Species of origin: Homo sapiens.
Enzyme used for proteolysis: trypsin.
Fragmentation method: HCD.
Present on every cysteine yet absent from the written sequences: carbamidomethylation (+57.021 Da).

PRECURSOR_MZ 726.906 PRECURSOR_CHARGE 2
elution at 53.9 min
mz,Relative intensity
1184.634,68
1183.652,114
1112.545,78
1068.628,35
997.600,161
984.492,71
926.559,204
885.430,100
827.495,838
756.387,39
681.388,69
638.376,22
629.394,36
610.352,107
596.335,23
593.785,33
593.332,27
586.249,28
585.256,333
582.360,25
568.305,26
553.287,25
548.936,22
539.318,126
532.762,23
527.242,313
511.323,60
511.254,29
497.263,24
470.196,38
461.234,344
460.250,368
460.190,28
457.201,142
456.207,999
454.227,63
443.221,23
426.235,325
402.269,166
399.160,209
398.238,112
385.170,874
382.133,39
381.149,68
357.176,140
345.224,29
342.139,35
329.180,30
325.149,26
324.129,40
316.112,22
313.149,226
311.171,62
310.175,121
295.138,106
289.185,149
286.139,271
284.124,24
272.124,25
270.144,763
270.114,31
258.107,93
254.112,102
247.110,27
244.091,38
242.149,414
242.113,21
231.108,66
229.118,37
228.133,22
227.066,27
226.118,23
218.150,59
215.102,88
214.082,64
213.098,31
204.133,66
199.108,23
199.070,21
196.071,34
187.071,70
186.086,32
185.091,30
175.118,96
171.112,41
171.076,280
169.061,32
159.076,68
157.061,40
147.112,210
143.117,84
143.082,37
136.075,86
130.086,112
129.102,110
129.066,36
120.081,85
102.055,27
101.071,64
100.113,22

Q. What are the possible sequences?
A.
#1 [+42.0106]-GAVDAAVPTNIIAAK, 99%

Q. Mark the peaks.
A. 129.102 is y1-H2O, 130.086 is y1-NH3, 143.082 is a2, 143.117 is internal AV-CO, 147.112 is y1, 159.076 is internal DA-CO, 171.076 is b2, 171.112 is internal AV, 187.071 is internal DA, 199.108 is internal PT, 215.102 is internal VD, 218.150 is y2, 228.133 is internal NI, 242.149 is a3, 258.107 is internal DAA, 270.144 is b3, 286.139 is internal AVD, 289.185 is y3, 295.138 is internal PTN-H2O, 311.171 is internal TNI-H2O, 313.149 is internal PTN, 329.180 is internal TNI, 357.176 is a4, 385.170 is b4, 402.269 is y4, 426.235 is internal PTNI, 456.207 is b5, 527.242 is b6, 539.318 is internal PTNII, 610.352 is internal PTNIIA, 629.394 is y6, 827.495 is y8, 926.559 is y9, 997.600 is y10, 1068.628 is y11, 1183.652 is y12

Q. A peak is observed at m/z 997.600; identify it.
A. Identity of m/z 997.600: y10 - the last 10 residues (AVPTNIIAAK), charge 1+.

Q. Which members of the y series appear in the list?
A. y1, y2, y3, y4, y6, y8, y9, y10, y11 and y12.